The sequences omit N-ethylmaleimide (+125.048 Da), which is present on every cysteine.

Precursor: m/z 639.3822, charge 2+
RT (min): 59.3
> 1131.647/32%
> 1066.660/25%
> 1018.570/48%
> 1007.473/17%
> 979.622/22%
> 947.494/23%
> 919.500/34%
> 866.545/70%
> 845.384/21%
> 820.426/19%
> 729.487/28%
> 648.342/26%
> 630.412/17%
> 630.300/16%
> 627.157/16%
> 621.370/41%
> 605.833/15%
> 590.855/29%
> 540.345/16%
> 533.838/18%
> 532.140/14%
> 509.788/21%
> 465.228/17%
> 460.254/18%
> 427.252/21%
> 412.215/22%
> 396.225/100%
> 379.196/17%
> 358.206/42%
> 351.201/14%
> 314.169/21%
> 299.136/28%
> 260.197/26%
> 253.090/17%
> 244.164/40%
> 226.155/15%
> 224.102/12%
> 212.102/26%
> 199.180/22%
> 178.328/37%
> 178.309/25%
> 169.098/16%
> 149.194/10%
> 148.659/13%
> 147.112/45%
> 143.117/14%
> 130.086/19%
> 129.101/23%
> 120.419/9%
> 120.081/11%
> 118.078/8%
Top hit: PNSIHVTAVVLK [almost certain, 99%]
Mods: none | Calculated monoisotopic mass: 1276.7503 Da | Bonds covered: 10 of 11 | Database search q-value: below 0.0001 | Termini: one end was not made by the enzyme | Order not shown by the fragments: T7-A8
Ions assigned:
ion	m/z
y1+ +K	147.112
y2+ +L	260.197
y6+	630.412
y7+ +V	729.487
y8+ +H	866.545
y9+ +I	979.622
y10+ +S	1066.660
y10++	533.838
y11++ +N	590.855
b2+ +PN	212.102
b3+ +S	299.136
b4+ +I	412.215
b6+ +HV	648.342
b8+ +TA	820.426
b9+ +V	919.500
b9++	460.254
b10+ +V	1018.570
b10++	509.788
b11+ +L	1131.647
y1-H2O+	129.101
y1-NH3+	130.086

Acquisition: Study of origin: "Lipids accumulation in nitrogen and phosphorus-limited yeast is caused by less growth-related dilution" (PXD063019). Organisms in this study: Yarrowia lipolytica and Rhodotorula toruloides. Sample details: strain: IFO0880; material: cells; method: label-free data-dependent acquisition, Orbitrap Fusion Lumos. Proteins were digested with trypsin. Precursors were fragmented using HCD.